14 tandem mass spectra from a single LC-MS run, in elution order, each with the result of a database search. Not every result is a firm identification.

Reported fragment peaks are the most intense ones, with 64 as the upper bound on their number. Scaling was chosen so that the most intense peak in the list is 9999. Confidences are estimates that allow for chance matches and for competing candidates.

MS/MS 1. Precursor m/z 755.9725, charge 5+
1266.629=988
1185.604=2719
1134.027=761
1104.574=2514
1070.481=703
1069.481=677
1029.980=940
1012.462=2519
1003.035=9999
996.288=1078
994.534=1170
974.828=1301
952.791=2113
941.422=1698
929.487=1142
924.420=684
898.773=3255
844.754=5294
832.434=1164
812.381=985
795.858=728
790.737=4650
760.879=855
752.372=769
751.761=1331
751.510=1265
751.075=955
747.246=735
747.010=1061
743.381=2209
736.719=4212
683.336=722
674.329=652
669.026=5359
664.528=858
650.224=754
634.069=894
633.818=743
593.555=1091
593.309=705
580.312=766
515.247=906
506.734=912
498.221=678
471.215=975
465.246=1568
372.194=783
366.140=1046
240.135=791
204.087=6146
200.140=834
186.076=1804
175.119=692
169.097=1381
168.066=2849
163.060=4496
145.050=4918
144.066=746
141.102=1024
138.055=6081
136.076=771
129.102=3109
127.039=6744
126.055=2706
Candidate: KKGEEEGVGGVGANHAPPDDNHAPPAADKPPPEPQHK at M+1, probability 0.55 / KKGEEEGVGGVGANHAPPDDN[Deamidated]HAPPAADKPPPEPQHK, probability 0.05
Fragment assignments for the first candidate: 129.10: b(2)++ | 465.25: y(8)++ | 683.34: b(6)-H2O+ | 752.37: y(21)+++ | 760.88: b(16)++ | 832.43: y(7)+ | 929.49: y(8)+ | 1029.98: b(21)++ | 1134.03: b(23)++

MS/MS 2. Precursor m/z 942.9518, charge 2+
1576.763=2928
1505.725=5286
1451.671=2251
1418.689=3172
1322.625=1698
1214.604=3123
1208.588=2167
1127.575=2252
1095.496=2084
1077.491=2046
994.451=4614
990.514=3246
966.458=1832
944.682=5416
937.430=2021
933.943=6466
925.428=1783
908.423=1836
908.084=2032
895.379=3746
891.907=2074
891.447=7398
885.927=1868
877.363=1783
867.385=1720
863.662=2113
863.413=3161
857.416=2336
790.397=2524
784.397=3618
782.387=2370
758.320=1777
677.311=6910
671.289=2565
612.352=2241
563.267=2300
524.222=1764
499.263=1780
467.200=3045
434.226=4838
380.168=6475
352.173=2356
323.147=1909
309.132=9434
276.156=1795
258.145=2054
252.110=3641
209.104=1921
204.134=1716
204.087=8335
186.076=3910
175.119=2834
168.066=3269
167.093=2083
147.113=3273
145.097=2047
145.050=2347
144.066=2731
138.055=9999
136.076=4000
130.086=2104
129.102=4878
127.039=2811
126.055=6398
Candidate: [Carbamidomethyl]-GGHASGFSHVTINEGTEK, probability 0.85
Theoretical neutral mass: 1883.8762 Da; Matched intensity: 58%; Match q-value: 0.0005; Species: Bombyx mori
Fragment assignments: 129.10: y(1)-H2O+ | 130.09: y(1)-NH3+ | 147.11: y(1)+ | 209.10: internal HA | 258.15: y(2)-H2O+ | 276.16: y(2)+ | 309.13: b(3)+ | 352.17: a(4)+ | 380.17: b(4)+ | 434.23: y(4)+ | 467.20: b(5)+ | 524.22: b(6)+ | 563.27: y(5)+ | 671.29: b(7)+ | 677.31: y(6)+ | 758.32: b(8)+ | 790.40: y(7)+ | 857.42: y(16)++ | 867.39: a(9)+ | 877.36: b(9)-H2O+ | 885.93: y(17)++ | 891.45: y(8)+ | 895.38: b(9)+ | 933.94: precursor-H2O++ | 966.46: a(10)+ | 990.51: y(9)+ | 994.45: b(10)+ | 1077.49: b(11)-H2O+ | 1095.50: b(11)+ | 1127.58: y(10)+ | 1208.59: b(12)+ | 1214.60: y(11)+ | 1322.63: b(13)+ | 1418.69: y(13)+ | 1451.67: b(14)+ | 1505.73: y(14)+ | 1576.76: y(15)+

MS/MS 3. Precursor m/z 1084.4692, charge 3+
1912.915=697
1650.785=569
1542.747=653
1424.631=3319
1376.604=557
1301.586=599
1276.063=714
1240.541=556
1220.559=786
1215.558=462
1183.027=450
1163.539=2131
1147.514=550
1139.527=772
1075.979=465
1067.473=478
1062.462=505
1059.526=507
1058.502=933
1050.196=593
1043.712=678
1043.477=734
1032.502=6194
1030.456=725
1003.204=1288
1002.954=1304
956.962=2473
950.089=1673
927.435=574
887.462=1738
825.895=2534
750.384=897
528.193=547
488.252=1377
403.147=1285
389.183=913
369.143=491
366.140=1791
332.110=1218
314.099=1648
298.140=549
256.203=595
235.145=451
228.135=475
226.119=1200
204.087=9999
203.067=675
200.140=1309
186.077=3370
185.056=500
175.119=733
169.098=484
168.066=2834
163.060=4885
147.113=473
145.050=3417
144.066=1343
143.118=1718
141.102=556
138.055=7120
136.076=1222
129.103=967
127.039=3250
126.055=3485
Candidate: DSEAPAEADATMDTSESPETAEQPADDSVRK at M+1, probability 0.90
Theoretical neutral mass: 3249.3739 Da; Matched intensity: 15%; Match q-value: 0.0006; Species: Bombyx mori
Fragment assignments: 129.10: y(1)-H2O+ | 147.11: y(1)+ | 185.06: b(2)-H2O+ | 203.07: b(2)+ | 314.10: b(3)-H2O+ | 332.11: b(3)+ | 403.15: b(4)+ | 887.46: y(8)+ | 1147.51: y(21)++ | 1183.03: y(22)++ | 1240.54: y(23)++ | 1276.06: y(24)++ | 1424.63: y(27)++ | 1542.75: y(14)+

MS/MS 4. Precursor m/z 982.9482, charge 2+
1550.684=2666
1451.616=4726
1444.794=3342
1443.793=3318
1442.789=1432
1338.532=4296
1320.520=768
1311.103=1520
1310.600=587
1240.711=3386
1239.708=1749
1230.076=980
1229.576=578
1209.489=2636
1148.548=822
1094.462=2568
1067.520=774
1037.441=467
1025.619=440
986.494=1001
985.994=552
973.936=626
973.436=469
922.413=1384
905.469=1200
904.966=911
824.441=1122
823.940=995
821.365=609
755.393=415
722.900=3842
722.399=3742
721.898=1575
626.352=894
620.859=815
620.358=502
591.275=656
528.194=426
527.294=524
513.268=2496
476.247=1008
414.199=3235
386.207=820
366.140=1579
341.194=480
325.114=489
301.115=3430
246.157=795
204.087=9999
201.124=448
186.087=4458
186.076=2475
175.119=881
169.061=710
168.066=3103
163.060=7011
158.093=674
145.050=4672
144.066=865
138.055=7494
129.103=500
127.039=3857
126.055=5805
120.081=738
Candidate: NADIVIEDGDTTEDTEAR at M+1, probability 0.99
Theoretical neutral mass: 1962.8654 Da; Matched intensity: 33%; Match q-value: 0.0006
Fragment assignments: 158.09: a(2)+ | 169.06: b(2)-NH3+ | 175.12: y(1)+ | 186.09: b(2)+ | 246.16: y(2)+ | 301.12: b(3)+ | 386.21: a(4)+ | 414.20: b(4)+ | 476.25: y(4)+ | 513.27: b(5)+ | 591.28: y(5)+ | 626.35: b(6)+ | 755.39: b(7)+ | 821.37: y(7)+ | 922.41: y(8)+ | 973.44: precursor-H2O++ | 973.94: precursor-NH3++ | 1037.44: y(9)+ | 1094.46: y(10)+ | 1209.49: y(11)+ | 1320.52: y(12)-H2O+ | 1338.53: y(12)+ | 1451.62: y(13)+ | 1550.68: y(14)+

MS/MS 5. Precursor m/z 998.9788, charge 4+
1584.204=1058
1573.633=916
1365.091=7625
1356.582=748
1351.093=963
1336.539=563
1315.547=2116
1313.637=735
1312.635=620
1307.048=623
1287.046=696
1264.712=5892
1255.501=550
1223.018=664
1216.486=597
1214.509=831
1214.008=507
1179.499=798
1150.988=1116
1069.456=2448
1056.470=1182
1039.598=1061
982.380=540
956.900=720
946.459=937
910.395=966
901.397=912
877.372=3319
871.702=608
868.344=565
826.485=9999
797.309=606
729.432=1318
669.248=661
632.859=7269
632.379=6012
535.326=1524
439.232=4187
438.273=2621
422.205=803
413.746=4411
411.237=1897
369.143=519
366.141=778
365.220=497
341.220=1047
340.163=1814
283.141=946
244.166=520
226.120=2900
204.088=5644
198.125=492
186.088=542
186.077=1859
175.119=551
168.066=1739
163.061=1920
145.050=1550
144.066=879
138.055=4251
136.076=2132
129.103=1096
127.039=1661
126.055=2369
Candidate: unknown

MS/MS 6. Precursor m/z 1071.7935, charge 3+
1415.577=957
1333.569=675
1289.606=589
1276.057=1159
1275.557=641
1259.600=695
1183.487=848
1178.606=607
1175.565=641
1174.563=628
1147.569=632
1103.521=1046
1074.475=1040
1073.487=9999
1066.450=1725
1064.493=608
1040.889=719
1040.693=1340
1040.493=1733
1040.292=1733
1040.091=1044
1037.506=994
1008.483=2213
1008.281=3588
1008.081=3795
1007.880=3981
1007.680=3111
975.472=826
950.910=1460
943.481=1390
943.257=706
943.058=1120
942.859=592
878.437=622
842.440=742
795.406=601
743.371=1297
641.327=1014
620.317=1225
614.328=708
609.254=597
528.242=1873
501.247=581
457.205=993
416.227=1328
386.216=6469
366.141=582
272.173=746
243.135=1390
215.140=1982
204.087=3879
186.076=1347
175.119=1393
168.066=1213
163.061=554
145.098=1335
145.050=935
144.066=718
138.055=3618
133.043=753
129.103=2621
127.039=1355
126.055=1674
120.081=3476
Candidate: ELFC[Carbamidomethyl]NGKPDC[Carbamidomethyl]KDESDEN[Deamidated]AC[Carbamidomethyl]TVELDPNR, probability 0.55 / ELFC[Carbamidomethyl]N[Deamidated]GKPDC[Carbamidomethyl]KDESDENAC[Carbamidomethyl]TVELDPNR, probability 0.30 / ELFC[Carbamidomethyl]NGKPDC[Carbamidomethyl]KDESDENAC[Carbamidomethyl]TVELDPNR at M+1, probability 0.05
Species: Bombyx mori
Fragment assignments for the first candidate: 120.08: immonium F | 133.04: immonium C(cam) | 175.12: y(1)+ | 215.14: a(2)+ | 243.14: b(2)+ | 386.22: y(3)+ | 501.25: y(4)+ | 614.33: y(5)+ | 743.37: y(6)+ | 842.44: y(7)+ | 943.48: y(8)+ | 1103.52: y(9)+ | 1174.56: y(10)+ | 1175.57: y(10)+ M+1 | 1275.56: y(22)++ | 1276.06: y(22)++ M+1

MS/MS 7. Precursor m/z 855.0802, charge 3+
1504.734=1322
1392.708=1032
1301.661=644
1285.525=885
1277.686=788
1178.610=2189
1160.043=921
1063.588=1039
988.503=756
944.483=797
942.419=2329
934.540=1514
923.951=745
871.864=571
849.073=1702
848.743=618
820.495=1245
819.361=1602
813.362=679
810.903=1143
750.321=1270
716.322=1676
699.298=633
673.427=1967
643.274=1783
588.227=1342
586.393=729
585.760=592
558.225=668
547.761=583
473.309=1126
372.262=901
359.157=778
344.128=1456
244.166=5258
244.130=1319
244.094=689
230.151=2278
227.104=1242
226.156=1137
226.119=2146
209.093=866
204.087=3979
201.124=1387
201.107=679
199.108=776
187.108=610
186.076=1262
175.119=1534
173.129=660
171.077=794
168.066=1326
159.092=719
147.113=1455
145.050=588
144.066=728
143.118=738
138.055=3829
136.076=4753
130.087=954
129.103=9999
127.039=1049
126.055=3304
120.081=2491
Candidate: DKDNDKPEPMDVDENFSITKPK at M+1, probability 0.99
Theoretical neutral mass: 2561.1955 Da; Matched intensity: 64%; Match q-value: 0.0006
Fragment assignments: 120.08: immonium F | 129.10: y(1)-H2O+ | 130.09: y(1)-NH3+ | 147.11: y(1)+ | 171.08: b(3)-H2O++ | 173.13: internal SI-CO | 201.12: internal SI | 226.12: b(2)-H2O+ | 226.16: y(2)-H2O+ | 227.10: b(2)-NH3+ | 230.15: internal TK | 244.09: internal EN | 244.13: b(2)+ | 244.17: y(2)+ | 344.13: internal PMD | 359.16: b(3)+ | 372.26: y(3)+ | 473.31: y(4)+ | 558.23: internal PMDVD | 585.76: b(10)++ | 586.39: y(5)+ | 588.23: b(5)+ | 643.27: b(11)++ | 673.43: y(6)+ | 699.30: b(6)-NH3+ | 716.32: b(6)+ | 750.32: b(13)++ | 810.90: y(14)++ | 820.50: y(7)+ | 848.74: precursor-H2O+++ | 849.07: precursor-NH3+++ | 871.86: b(15)++ | 923.95: y(16)++ | 934.54: y(8)+ | 942.42: b(8)+ | 1063.59: y(9)+ | 1178.61: y(10)+ | 1277.69: y(11)+ | 1392.71: y(12)+

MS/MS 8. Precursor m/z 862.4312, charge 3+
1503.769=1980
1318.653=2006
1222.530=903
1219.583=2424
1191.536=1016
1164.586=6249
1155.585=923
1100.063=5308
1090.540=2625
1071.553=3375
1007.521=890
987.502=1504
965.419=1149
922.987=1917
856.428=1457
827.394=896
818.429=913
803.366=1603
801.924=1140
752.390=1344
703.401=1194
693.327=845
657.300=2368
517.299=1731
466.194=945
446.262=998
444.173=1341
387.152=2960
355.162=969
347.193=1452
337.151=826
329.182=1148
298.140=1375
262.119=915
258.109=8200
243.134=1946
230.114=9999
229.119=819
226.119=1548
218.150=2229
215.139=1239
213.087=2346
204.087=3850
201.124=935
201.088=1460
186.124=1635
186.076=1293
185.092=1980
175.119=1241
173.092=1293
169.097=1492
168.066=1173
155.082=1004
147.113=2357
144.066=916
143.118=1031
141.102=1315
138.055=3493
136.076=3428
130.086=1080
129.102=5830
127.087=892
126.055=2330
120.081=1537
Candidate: [Carbamidomethyl]-AEEGPAELEVGKVEGNTDSVAVEAK, probability 0.55 / AE[Carbamidomethyl]EGPAELEVGKVEGNTDSVAVEAK, probability 0.10
Fragment assignments for the first candidate: 127.09: internal GP-CO | 129.10: y(1)-H2O+ | 130.09: y(1)-NH3+ | 141.10: internal PA-CO | 147.11: y(1)+ | 155.08: internal GP | 169.10: internal PA | 173.09: internal AE-CO | 186.12: internal GK | 201.09: internal AE | 201.12: y(2)-NH3+ | 215.14: internal EL-CO | 218.15: y(2)+ | 226.12: internal GPA | 229.12: internal EV | 230.11: a(2)+ | 243.13: internal EL | 258.11: b(2)+ | 298.14: internal PAE | 329.18: y(3)-H2O+ | 347.19: y(3)+ | 355.16: internal EGPA | 387.15: b(3)+ | 444.17: b(4)+ | 446.26: y(4)+ | 517.30: y(5)+ | 703.40: y(7)+ | 752.39: y(15)++ | 801.92: y(16)++ | 818.43: y(8)+ | 856.43: precursor-H2O+++ | 922.99: y(18)++ | 965.42: b(9)-H2O+ | 987.50: y(19)++ | 1071.55: y(21)++ | 1090.54: y(11)+ | 1100.06: y(22)++ | 1155.59: y(23)-H2O++ | 1164.59: y(23)++ | 1219.58: y(12)+ | 1318.65: y(13)+ | 1503.77: y(15)+

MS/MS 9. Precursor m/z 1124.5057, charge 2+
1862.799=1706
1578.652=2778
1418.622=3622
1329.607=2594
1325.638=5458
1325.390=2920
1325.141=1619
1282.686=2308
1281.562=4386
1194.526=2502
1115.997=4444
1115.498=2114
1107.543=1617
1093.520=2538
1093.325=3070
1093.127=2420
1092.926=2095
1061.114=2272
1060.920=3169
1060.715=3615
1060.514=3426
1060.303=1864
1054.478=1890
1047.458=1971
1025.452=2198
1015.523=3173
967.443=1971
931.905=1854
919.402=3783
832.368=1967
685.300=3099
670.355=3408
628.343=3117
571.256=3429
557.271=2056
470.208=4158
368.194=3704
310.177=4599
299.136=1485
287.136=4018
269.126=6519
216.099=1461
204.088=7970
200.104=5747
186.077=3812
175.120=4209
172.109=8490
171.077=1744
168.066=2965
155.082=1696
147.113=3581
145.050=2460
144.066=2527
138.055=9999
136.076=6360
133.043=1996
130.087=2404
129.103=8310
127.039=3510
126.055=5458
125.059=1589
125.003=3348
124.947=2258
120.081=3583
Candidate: [Carbamidomethyl]-AASVGNLC[Carbamidomethyl]HSFQSFNTC[Carbamidomethyl]YK, probability 0.70
Fragment assignments: 120.08: immonium F | 129.10: y(1)-H2O+ | 130.09: y(1)-NH3+ | 133.04: immonium C(cam) | 136.08: immonium Y | 147.11: y(1)+ | 172.11: a(2)+ | 200.10: b(2)+ | 216.10: internal QS | 269.13: b(3)-H2O+ | 287.14: b(3)+ | 310.18: y(2)+ | 368.19: b(4)-H2O+ | 470.21: y(3)+ | 557.27: b(6)+ | 571.26: y(4)+ | 670.36: b(7)+ | 685.30: y(5)+ | 832.37: y(6)+ | 919.40: y(7)+ | 931.91: y(15)++ | 967.44: b(9)+ | 1047.46: y(8)+ | 1054.48: b(10)+ | 1115.50: precursor-H2O++ | 1116.00: precursor-NH3++ | 1194.53: y(9)+ | 1281.56: y(10)+ | 1329.61: b(12)+ | 1418.62: y(11)+ | 1578.65: y(12)+ | 1862.80: y(15)+

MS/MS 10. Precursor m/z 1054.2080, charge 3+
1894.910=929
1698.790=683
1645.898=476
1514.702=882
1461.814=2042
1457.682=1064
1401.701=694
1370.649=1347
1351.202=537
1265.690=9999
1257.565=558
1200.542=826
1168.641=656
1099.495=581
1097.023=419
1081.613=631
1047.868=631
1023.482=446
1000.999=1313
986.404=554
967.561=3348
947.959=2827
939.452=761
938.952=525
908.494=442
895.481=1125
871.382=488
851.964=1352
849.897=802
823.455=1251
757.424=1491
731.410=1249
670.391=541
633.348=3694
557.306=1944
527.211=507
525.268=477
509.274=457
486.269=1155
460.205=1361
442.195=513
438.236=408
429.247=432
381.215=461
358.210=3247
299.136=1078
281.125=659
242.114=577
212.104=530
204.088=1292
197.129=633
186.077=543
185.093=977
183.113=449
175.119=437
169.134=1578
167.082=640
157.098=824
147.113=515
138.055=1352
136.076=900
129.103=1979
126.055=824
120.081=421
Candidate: DSKEPANEDLTGLSGPSPVPSNPISIAGAPNK at M+1, probability 0.99
Theoretical neutral mass: 3158.5732 Da; Matched intensity: 86%; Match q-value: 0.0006; Species: Bombyx mori
Fragment assignments: 129.10: y(1)-H2O+ | 147.11: y(1)+ | 157.10: internal PS-CO | 167.08: internal PS-H2O | 169.13: internal PV-CO | 185.09: internal PS | 197.13: internal PV | 212.10: internal NP | 242.11: internal SGP | 281.13: internal PSN-H2O | 299.14: internal PSN | 358.21: y(3)+ | 381.22: internal PSPV | 429.25: y(4)+ | 442.20: b(4)-H2O+ | 460.21: b(4)+ | 486.27: y(5)+ | 509.27: internal PSNPI | 527.21: internal PANED | 557.31: y(6)+ | 633.35: y(13)++ | 670.39: y(7)+ | 731.41: y(15)++ | 757.42: y(8)+ | 823.46: y(17)++ | 849.90: b(17)++ | 851.96: y(18)++ | 871.38: b(8)+ | 895.48: y(19)++ | 938.95: b(19)-H2O++ | 939.45: b(19)-NH3++ | 947.96: b(19)++ | 967.56: y(10)+ | 986.40: b(9)+ | 1047.87: precursor-H2O+++ | 1081.61: y(11)+ | 1097.02: b(22)++ | 1099.50: b(10)+ | 1168.64: y(12)+ | 1200.54: b(11)+ | 1257.57: b(12)+ | 1265.69: y(13)+ | 1370.65: b(13)+ | 1401.70: b(29)++ | 1457.68: b(14)+ | 1461.81: y(15)+ | 1514.70: b(15)+ | 1645.90: y(17)+ | 1698.79: b(17)+ | 1894.91: b(19)+

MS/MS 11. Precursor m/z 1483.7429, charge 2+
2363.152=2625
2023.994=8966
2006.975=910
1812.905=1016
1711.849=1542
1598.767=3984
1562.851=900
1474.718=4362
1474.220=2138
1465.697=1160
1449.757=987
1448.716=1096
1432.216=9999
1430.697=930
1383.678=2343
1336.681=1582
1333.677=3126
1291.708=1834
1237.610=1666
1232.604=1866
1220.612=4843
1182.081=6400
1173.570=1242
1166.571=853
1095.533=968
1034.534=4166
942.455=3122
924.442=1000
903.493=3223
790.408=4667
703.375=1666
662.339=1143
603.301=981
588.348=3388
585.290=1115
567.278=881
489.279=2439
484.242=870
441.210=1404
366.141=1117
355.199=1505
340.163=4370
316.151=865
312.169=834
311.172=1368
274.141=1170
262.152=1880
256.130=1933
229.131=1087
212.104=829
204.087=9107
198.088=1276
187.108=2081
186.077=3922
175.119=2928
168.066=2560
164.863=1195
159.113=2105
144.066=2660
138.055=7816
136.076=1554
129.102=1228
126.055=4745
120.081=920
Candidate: SVSVETPGGQPNTLNTYWMLSDVNLSR at M+1, probability 0.90
Theoretical neutral mass: 2964.4287 Da; Matched intensity: 58%
Fragment assignments: 136.08: immonium Y | 159.11: a(2)+ | 175.12: y(1)+ | 187.11: b(2)+ | 212.10: internal PN | 256.13: b(3)-H2O+ | 262.15: y(2)+ | 274.14: b(3)+ | 316.15: internal SVE | 340.16: internal QPN | 355.20: b(4)-H2O+ | 441.21: internal QPNT | 484.24: b(5)-H2O+ | 489.28: y(4)+ | 585.29: b(6)-H2O+ | 588.35: y(5)+ | 603.30: b(6)+ | 703.38: y(6)+ | 790.41: y(7)+ | 903.49: y(8)+ | 924.44: b(10)-H2O+ | 942.46: b(10)+ | 1034.53: y(9)+ | 1173.57: y(21)-NH3++ | 1182.08: y(21)++ | 1220.61: y(10)+ | 1232.60: y(22)++ | 1383.68: y(11)+ | 1430.70: y(26)-H2O++ | 1474.22: precursor-H2O++ | 1474.72: precursor-NH3++ | 1598.77: y(13)+ | 1711.85: y(14)+ | 1812.91: y(15)+ | 2006.98: y(17)-NH3+ | 2023.99: y(17)+ | 2363.15: y(21)+

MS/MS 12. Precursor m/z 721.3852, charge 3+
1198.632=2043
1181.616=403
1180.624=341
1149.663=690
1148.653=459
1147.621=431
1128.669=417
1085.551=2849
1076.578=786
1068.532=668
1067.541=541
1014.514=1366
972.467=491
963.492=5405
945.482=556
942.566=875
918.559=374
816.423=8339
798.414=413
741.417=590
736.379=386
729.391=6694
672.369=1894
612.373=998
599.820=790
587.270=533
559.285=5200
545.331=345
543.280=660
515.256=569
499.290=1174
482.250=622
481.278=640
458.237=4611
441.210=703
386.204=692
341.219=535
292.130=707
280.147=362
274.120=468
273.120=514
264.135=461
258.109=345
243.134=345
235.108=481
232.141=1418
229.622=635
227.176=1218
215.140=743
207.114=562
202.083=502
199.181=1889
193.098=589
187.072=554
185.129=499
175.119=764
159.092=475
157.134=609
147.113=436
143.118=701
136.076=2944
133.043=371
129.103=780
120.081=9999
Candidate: LLNSAIESGEALFSGITPEGR at M+1, probability 0.99
Theoretical neutral mass: 2160.1063 Da; Matched intensity: 84%; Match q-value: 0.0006
Fragment assignments: 120.08: immonium F | 157.13: internal AI-CO | 175.12: y(1)+ | 185.13: internal AI | 187.07: internal GE | 199.18: a(2)+ | 202.08: internal NS | 207.11: internal FS-CO | 215.14: internal IT | 227.18: b(2)+ | 229.62: y(4)++ | 232.14: y(2)+ | 235.11: internal FS | 243.13: internal IE | 258.11: internal GEA | 273.12: internal NSA | 274.12: internal FSG-H2O | 280.15: y(5)++ | 292.13: internal FSG | 341.22: b(3)+ | 386.20: internal LNSA | 441.21: y(4)-NH3+ | 458.24: y(4)+ | 481.28: b(5)-H2O+ | 482.25: y(9)++ | 499.29: b(5)+ | 559.29: y(5)+ | 612.37: b(6)+ | 672.37: y(6)+ | 729.39: y(7)+ | 741.42: b(7)+ | 798.41: y(8)-H2O+ | 816.42: y(8)+ | 945.48: y(9)-H2O+ | 963.49: y(9)+ | 1014.51: b(10)+ | 1067.54: b(11)-H2O+ | 1068.53: b(11)-NH3+ | 1076.58: y(10)+ | 1085.55: b(11)+ | 1147.62: y(11)+ | 1180.62: b(12)-H2O+ | 1181.62: b(12)-NH3+ | 1198.63: b(12)+

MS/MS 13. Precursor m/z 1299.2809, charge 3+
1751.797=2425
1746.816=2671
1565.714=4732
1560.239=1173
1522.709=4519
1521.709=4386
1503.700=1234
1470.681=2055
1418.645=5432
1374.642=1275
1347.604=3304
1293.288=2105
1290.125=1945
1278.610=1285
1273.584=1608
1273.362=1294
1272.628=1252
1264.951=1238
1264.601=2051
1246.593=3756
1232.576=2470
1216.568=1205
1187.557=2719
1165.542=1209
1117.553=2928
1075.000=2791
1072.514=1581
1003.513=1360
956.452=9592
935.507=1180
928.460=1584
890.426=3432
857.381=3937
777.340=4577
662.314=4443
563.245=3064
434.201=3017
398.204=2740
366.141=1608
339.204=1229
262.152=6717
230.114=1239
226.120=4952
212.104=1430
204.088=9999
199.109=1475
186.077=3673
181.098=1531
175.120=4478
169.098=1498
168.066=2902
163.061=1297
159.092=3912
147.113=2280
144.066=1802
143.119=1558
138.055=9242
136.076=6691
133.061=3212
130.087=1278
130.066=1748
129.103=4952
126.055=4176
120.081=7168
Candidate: AGEDFSIHVPYTGFPQPTAQWFADDNLLDVEGDSR at M+1, probability 0.99
Theoretical neutral mass: 3893.7809 Da; Matched intensity: 62%; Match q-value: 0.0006
Fragment assignments: 120.08: immonium F | 136.08: immonium Y | 159.09: immonium W | 175.12: y(1)+ | 181.10: internal PT-H2O | 199.11: internal PT | 226.12: internal PQ | 230.11: a(3)+ | 262.15: y(2)+ | 398.20: internal QPTA | 434.20: y(4)+ | 563.25: y(5)+ | 662.31: y(6)+ | 777.34: y(7)+ | 857.38: b(8)+ | 890.43: y(8)+ | 928.46: a(9)+ | 956.45: b(9)+ | 1003.51: y(9)+ | 1072.51: b(20)++ | 1075.00: y(19)++ | 1117.55: y(10)+ | 1165.54: b(21)++ | 1187.56: y(21)++ | 1216.57: b(11)+ | 1232.58: y(11)+ | 1347.60: y(12)+ | 1374.64: b(13)+ | 1418.65: y(13)+ | 1503.70: b(14)-H2O+ | 1521.71: b(14)+ | 1522.71: b(14)+ M+1 | 1565.71: y(14)+ | 1746.82: b(16)+ | 1751.80: y(15)+

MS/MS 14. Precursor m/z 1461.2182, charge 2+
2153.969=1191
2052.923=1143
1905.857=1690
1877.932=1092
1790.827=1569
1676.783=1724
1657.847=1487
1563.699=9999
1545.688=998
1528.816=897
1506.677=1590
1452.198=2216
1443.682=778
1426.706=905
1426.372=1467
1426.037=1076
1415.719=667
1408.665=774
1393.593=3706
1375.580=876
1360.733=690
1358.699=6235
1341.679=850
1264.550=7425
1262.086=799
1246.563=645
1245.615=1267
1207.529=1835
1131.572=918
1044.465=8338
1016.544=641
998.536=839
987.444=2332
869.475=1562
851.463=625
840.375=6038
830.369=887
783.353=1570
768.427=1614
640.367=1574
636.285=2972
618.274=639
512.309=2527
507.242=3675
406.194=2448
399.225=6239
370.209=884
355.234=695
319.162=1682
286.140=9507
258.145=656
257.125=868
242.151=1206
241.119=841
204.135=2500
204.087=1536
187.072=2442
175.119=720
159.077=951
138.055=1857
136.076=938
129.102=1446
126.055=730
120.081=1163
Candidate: no confident match

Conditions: Sampled organism(s): Bombyx mori. Sample details: extract: HILIC glycopeptide enrichment, trypsin in-solution digest. The peptides result from digestion with trypsin. Peptides were fragmented with HCD and the spectra were recorded on Q Exactive HF.